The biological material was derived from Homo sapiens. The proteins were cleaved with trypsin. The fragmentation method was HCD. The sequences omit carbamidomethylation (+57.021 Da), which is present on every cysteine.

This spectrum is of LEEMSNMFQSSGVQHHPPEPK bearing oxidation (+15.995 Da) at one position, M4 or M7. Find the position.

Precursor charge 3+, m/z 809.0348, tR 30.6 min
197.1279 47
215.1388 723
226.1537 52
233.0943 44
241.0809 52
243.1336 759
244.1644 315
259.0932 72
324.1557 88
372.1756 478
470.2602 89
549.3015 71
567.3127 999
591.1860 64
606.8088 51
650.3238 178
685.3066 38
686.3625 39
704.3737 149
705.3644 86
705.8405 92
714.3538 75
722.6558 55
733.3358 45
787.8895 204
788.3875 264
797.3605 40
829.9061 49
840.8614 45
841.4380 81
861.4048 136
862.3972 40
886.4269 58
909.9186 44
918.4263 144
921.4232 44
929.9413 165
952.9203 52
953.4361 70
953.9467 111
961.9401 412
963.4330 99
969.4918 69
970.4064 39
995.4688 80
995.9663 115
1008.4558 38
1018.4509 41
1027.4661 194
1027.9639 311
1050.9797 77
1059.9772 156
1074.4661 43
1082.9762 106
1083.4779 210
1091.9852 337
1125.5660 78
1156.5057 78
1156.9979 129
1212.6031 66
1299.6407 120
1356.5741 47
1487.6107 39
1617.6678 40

Evidence: y15++ at 861.4048, y16++ at 918.4263 and y17++ at 961.9401. Fits M7. Does not fit M4. LEEMSNM[Oxidation]FQSSGVQHHPPEPK, modified at M7.

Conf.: high
Interpreted peaks: a2+ (215.14), y2-H2O+ (226.15), int EE-H2O (241.08), b2+ (243.13), y2+ (244.16), int EE (259.09), int PPE (324.16), b3+ (372.18), y4+ (470.26), y5-H2O+ (549.30), y5+ (567.31), y11++ (606.81), y12++ (650.32), y18+++ (685.31), y6-H2O+ (686.36), y6+ (704.37), y13-NH3++ (705.84), y13++ (714.35), y14++ (787.89), y14++ iso1 (788.39), y7+ (841.44), y15++ (861.40), y16-CH4SO++ (886.43), y16-NH3++ (909.92), y16++ (918.43), y17-CH4SO++ (929.94), y17-NH3++ (953.44), y17++ (961.94), y8+ (969.49), y18-CH4SO++ (995.47), y18-CH4SO++ iso1 (995.97), y18++ (1027.47), y18++ iso1 (1027.96), y19-NH3++ (1083.48), y19++ (1091.99), y20++ (1156.51), y20++ iso1 (1157.00), y11+ (1212.60), y12+ (1299.64)